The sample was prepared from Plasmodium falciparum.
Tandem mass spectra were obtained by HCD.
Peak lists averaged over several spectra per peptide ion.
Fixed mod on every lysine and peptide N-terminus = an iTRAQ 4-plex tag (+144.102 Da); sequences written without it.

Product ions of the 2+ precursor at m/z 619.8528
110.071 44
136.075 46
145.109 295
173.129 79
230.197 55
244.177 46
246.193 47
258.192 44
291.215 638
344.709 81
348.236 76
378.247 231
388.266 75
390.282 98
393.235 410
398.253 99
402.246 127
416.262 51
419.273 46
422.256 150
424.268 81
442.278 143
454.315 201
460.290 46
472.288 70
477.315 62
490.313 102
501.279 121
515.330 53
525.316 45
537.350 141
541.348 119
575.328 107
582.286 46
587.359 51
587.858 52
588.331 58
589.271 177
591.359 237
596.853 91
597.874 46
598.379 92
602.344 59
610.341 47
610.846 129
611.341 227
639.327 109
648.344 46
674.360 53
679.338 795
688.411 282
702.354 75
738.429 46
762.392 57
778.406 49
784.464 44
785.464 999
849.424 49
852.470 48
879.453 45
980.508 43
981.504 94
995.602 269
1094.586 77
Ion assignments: 291.215 [y1 +K], 378.247 [y2 +S], 477.315 [y3 +V], 591.359 [y4 +N], 738.429 [y5 +F], 852.470 [y6 +N], 981.504 [y7 +E], 258.192 [b1 +I], 501.279 [b3 +EN], 648.344 [b4 +F], 762.392 [b5 +N], 460.290 [y3-NH3], 230.197 [a1], 610.846 [prec-H2O(2+)], 611.341 [prec-NH3(2+)], 145.109 [cleaved tag]
Peptide: IENFNVSK
Chance of being right: 0.99
Alternative assignments: none
Modified residues: only the fixed ones | Share of listed intensity explained: 28% | Cleavages seen: 7 of 7 | Order not shown by the fragments: none